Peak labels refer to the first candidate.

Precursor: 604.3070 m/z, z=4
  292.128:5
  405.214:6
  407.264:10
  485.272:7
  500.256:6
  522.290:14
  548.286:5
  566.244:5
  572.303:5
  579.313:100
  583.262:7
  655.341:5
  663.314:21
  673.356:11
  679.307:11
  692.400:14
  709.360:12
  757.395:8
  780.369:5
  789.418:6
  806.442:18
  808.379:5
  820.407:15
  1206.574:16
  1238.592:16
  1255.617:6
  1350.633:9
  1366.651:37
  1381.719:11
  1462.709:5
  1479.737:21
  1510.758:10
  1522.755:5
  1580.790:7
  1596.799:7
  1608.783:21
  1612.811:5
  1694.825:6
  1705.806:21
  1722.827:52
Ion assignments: {"y3": 407.264, "y4": 522.290, "y5": 579.313, "y6": 692.400, "y7": 806.442, "b4": 485.272, "b5": 572.303, "b6": 673.356, "b10": 1238.592, "b11": 1366.651, "b12": 1479.737, "b13": 1608.783, "b14": 1722.827, "y7-NH3": 789.418, "y13-NH3": 1596.799, "b6-H2O": 655.341, "b12-NH3": 1462.709, "b14-NH3": 1705.806, "a13": 1580.790, "a14": 1694.825, "int(QNWH)": 566.244}
Proposed sequence: KINESTQNWHQLENIGN[Deamidated]FIK
Confidence: firm
Next best: -
Mods: deamidation on N17
Formula: C107H164N30O34
Calculated monoisotopic mass: 2413.2026 Da
Share of listed intensity explained: 70%
Bond coverage: 11 of 19
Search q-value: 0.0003
Taxon: Homo sapiens

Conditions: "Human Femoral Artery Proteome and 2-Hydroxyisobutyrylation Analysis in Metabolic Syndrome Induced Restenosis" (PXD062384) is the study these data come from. Source species: Homo sapiens. Digestion of the proteins employed trypsin. Instrument used: timsTOF Pro. Peaks come from MaxQuant's processed lists, in which most multiply charged fragments are given as 1+.